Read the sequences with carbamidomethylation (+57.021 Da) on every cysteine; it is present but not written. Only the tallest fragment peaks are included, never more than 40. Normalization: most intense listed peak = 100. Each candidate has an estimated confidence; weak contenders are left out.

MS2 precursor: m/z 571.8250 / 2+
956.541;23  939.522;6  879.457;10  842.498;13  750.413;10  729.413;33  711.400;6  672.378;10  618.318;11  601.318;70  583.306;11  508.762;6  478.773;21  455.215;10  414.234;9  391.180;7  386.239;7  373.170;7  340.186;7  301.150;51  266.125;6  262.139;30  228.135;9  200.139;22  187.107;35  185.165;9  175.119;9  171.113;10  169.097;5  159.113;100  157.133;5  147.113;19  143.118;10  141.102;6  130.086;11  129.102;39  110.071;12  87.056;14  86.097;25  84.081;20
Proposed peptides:
1. SVNIKPLEDK | 0.99
Modifications: none
Chemical formula: C50H87N13O17
Calculated monoisotopic mass: 1141.6343 Da
Cleavages seen: 7 of 9
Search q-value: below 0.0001
Protein match: Co-chaperonin GroES (groES, A0A9R0U660)
Position in protein: 2-11
Taxon: Amycolatopsis mediterranei
Ion assignments: a2 at 159.11, y5 at 601.32, b3 at 301.15, y1-H2O at 129.10, b2 at 187.11, y6 at 729.41, y2 at 262.14, immonium L/I at 86.10, y8 at 956.54, NI-CO internal at 200.14, y8++ at 478.77, immonium K-NH3 at 84.08, y1 at 147.11, immonium N at 87.06, y7 at 842.50, y1-NH3 at 130.09, y5-H2O at 583.31, PLED internal at 455.22, NI internal at 228.14, b4 at 414.23, a4 at 386.24, PLE internal at 340.19, y3 at 391.18, y3-H2O at 373.17, y8-NH3 at 939.52, y6-H2O at 711.40, b2-H2O at 169.10

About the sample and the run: Origin (species): Amycolatopsis mediterranei S699. Proteome profiling compares wild type Amycolatopsis mediterranei S699 with the mutant DCO#34, which produces 24-desmethylrifamycin B, at 42 h and 96 h of growth to study how rifamycin and its analog are made. A strain that does not produce the analog serves as negative control. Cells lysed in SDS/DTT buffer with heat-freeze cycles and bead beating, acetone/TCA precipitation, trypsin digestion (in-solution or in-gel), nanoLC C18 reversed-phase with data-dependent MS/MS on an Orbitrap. Sample details: material: cells. Proteins were proteolysed with trypsin. Which instrument? Q Exactive.